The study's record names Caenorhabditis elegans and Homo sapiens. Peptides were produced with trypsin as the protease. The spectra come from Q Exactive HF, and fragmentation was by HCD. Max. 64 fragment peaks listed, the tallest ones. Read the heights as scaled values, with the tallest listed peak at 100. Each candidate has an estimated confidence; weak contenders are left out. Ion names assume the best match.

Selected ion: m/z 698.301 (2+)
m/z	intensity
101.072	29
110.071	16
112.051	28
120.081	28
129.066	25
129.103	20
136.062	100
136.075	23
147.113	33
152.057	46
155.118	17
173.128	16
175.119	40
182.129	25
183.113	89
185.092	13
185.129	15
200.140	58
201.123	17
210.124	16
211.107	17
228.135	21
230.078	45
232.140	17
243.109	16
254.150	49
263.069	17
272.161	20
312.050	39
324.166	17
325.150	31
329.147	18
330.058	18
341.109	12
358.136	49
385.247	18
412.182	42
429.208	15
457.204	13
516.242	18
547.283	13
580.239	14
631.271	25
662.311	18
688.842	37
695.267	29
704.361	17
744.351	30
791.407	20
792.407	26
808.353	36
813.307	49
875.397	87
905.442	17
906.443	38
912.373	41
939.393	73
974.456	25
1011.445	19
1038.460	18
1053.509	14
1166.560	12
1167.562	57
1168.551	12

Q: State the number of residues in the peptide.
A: The peptide has 12 residues.

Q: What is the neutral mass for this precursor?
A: The m/z less the proton mass (1.00728), all multiplied by 2, is 1394.587 Da.

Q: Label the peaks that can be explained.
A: 875.40 is y7-CH4SO, 939.39 is y7, 358.14 is b4, 175.12 is y1, 808.35 is y6, 744.35 is y6-CH4SO, 101.07 is a2, 695.27 is y5, 129.07 is b2, 631.27 is y5-CH4SO, 974.46 is y8-CH4SO, 1038.46 is y8, 516.24 is y4-CH4SO, 243.11 is b3, 429.21 is a5, 580.24 is y4, 457.20 is b5, 341.11 is b4-NH3

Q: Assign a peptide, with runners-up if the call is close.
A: GANDVMLDEM[Oxidation]ER, probability 99%